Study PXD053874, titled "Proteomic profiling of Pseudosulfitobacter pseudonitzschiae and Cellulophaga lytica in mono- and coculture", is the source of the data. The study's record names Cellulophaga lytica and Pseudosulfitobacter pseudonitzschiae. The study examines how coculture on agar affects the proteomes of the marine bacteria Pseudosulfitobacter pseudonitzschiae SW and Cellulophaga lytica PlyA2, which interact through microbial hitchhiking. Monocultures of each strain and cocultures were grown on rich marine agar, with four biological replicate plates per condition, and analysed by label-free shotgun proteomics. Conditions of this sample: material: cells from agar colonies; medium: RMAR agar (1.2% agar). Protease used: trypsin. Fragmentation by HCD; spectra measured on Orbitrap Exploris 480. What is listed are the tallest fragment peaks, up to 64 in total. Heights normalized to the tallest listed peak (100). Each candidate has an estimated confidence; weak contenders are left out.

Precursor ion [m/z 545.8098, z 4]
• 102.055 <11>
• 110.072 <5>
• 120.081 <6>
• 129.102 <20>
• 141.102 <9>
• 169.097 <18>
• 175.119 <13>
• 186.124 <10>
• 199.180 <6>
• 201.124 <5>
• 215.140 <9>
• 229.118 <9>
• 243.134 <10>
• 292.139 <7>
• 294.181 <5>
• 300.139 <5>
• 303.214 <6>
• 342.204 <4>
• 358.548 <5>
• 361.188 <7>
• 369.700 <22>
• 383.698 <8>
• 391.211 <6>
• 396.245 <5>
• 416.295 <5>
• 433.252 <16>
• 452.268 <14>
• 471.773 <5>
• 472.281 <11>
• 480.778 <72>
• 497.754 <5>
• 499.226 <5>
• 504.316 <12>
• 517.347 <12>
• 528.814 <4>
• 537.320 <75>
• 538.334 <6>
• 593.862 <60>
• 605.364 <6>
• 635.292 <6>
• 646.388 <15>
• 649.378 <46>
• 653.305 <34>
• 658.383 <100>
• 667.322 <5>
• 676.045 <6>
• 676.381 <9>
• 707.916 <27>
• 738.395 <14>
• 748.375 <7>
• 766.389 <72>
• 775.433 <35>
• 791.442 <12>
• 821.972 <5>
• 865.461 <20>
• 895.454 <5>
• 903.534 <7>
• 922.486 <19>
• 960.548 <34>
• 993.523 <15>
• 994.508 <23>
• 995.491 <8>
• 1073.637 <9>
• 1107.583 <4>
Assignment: GPHVFDIVELLGKEETIKR
Confidence: 0.99
Lower-ranked matches: none close
Modified residues: none | Backbone bonds with an ion: 17 of 18 | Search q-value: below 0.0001 | Protein's organism: Cellulophaga lytica | Neutral mass: 2179.210 Da
Explained peaks: 102.055 immonium E, 110.072 immonium H, 120.081 immonium F, 175.119 y1, 186.124 int GK, 201.124 int DI-CO, 215.140 int TI, 229.118 int DI, 243.134 int EL, 292.139 b3, 303.214 y2, 342.204 int IVE, 358.548 y9(3+), 383.698 b7(2+), 391.211 b4, 396.245 y10(3+), 416.295 y3, 452.268 y7(2+), 471.773 y8-H2O(2+), 472.281 y12(3+), 480.778 y8(2+), 497.754 b9(2+), 517.347 y4, 537.320 y9(2+), 593.862 y10(2+), 635.292 b6-H2O, 646.388 y5, 649.378 y11-H2O(2+), 653.305 b6, 658.383 y11(2+), 676.045 y17(3+), 676.381 y17(3+) isotope, 707.916 y12(2+), 738.395 a7, 748.375 b7-H2O, 766.389 b7, 775.433 y6, 821.972 y14(2+), 865.461 b8, 903.534 y7, 960.548 y8, 994.508 b9, 1073.637 y9, 1107.583 b10